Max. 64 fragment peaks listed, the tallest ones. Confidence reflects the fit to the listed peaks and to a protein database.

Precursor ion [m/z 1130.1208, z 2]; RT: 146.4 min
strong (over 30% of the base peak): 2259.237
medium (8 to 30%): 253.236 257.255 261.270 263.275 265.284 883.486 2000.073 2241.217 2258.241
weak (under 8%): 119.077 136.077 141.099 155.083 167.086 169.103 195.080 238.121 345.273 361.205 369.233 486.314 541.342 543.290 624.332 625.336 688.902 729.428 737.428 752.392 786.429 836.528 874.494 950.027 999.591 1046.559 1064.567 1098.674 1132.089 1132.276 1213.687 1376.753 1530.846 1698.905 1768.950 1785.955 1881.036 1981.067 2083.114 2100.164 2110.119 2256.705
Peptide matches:
- [+304.2071]-HVPVVYVDYPGPASLTQI (99%)
Modifications: a TMTpro tag on the N-terminus; Share of listed intensity explained: 57%; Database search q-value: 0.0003; Cleavage: one end was not made by the enzyme
What each peak is:
mz,ion
361.205,y3 +TQI
729.428,y7
786.429,y8 +G
883.486,y9 +P
1046.559,y10 +Y
541.342,b2 +[+304.2071]-HV
836.528,b5 +PVV
999.591,b6 +Y
1098.674,b7 +V
1213.687,b8 +D
1376.753,b9 +Y
1530.846,b11 +PG
1698.905,b13 +PA
1785.955,b14 +S
950.027,b15^2 +L
2000.073,b16 +T
1064.567,b17^2 +Q
1881.036,b15-18
2110.119,b17-18
2259.237,precursor
136.077,Imm-Y

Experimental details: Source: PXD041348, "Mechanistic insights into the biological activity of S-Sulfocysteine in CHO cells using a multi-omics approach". In terms of species, the sample is from Cricetulus griseus. The sample: run type: fraction series; strain: CHO-K1 GS; material: cells; extract: tryptic peptides, high pH reversed-phase fraction; fraction: fraction 3. Proteins were digested with trypsin. Spectrometer: timsTOF Pro.